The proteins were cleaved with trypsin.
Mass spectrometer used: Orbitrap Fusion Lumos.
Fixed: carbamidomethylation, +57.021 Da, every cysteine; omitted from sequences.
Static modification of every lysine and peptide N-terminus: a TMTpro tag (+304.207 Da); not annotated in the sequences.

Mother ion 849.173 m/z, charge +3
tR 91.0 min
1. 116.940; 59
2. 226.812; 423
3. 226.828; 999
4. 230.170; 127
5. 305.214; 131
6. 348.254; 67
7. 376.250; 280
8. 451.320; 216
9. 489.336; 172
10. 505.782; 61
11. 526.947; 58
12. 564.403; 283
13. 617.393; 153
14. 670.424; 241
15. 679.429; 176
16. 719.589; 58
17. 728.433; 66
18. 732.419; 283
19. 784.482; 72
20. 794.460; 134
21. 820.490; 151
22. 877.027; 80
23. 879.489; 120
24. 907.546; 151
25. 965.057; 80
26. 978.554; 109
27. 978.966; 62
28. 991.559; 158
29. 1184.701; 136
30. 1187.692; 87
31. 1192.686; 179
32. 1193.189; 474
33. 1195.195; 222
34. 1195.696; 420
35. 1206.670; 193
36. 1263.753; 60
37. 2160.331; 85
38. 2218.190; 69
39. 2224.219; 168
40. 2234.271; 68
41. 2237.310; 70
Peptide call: ALQDFVIDKIDDLK
Certainty: very high
PTMs: only the fixed ones; Elemental formula: C98[13C]21H196N20[15N]6O33; Cleavages seen: 12 of 13; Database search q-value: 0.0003; Neutral mass: 2544.497 Da
Annotated peaks: 305.214 = intact tag, 348.254 = a1, 376.250 = b1, 451.320 = y1, 489.336 = b2, 564.403 = y2, 617.393 = b3, 670.424 = y6^2+, 679.429 = y3, 732.419 = b4, 784.482 = y8^2+, 794.460 = y4, 879.489 = b5, 907.546 = y5, 965.057 = y11^2+, 978.554 = b6, 991.559 = b12^2+, 1206.670 = b8